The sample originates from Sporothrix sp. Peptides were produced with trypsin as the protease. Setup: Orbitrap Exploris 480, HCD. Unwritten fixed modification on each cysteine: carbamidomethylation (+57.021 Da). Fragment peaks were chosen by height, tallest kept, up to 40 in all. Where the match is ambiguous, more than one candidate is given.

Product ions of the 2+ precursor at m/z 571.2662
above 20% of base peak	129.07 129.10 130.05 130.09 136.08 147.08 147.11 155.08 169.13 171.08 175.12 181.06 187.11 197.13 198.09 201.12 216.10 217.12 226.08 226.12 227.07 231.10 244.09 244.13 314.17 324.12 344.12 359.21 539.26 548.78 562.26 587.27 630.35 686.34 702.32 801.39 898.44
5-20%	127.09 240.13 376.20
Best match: QDPVYYSNR
Probability: 99%
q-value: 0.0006 | Neutral mass: 1140.518 Da | Stretches of unproven order: Q1-D2, S7-N8
Ions assigned: 175.12 y1 | 376.20 y3 | 539.26 y4 | 702.32 y5 | 801.39 y6 | 898.44 y7 | 244.09 b2 | 226.08 b2-H2O | 227.07 b2-NH3 | 324.12 b3-NH3 | 216.10 a2 | 562.26 parent-H2O^2 | 136.08 imm Y